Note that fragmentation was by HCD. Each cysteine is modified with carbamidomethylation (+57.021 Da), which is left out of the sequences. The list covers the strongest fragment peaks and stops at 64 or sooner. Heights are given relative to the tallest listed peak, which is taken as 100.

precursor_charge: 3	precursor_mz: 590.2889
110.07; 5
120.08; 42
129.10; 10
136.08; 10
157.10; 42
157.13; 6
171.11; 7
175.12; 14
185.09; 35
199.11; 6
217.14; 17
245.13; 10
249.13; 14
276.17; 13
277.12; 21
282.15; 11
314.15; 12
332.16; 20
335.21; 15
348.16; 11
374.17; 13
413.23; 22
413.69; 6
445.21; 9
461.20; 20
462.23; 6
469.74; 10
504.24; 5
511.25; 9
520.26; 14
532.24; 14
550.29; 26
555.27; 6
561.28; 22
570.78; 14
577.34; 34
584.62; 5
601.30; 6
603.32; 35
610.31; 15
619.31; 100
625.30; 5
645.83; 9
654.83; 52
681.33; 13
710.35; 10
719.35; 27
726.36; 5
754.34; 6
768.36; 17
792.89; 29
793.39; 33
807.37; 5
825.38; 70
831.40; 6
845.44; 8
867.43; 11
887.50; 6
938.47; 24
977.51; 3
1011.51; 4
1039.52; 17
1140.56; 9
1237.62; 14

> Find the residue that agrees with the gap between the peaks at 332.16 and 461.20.
The gap equals 129.04 and corresponds to glutamate (E), which has a residue mass of 129.04.

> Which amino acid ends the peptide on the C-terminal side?
The residue is arginine (R).

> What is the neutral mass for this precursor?
1767.845 Da, which is the difference m/z − 1.00728 multiplied by 3.

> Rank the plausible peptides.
{"SPFEAPTTLGSMHHTR": "99%"}

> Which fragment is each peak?
619.31 → y11^2
825.38 → y7
654.83 → y12^2
157.10 → a2
120.08 → Imm-F
185.09 → b2
793.39 → y14^2 M+1
792.89 → y14^2
719.35 → y13^2
550.29 → y4
938.47 → y8
561.28 → y15^3
413.23 → y3
277.12 → FE internal
332.16 → b3
461.20 → b4
768.36 → y6
217.14 → PF-CO internal
1039.52 → y9
610.31 → y11-H2O^2
532.24 → b5
520.26 → y9^2
570.78 → y10^2
175.12 → y1
1237.62 → y11
249.13 → FE-CO internal
681.33 → y5
374.17 → PFE internal
276.17 → y2
314.15 → b3-H2O
348.16 → FEA internal
710.35 → y13-H2O^2
245.13 → PF internal
469.74 → y8^2
511.25 → y9-H2O^2
1140.56 → y10
445.21 → PFEA internal
645.83 → y12-H2O^2
171.11 → LG internal
831.40 → b8
199.11 → PT internal
110.07 → Imm-H
584.62 → precursor-NH3^3
807.37 → y7-H2O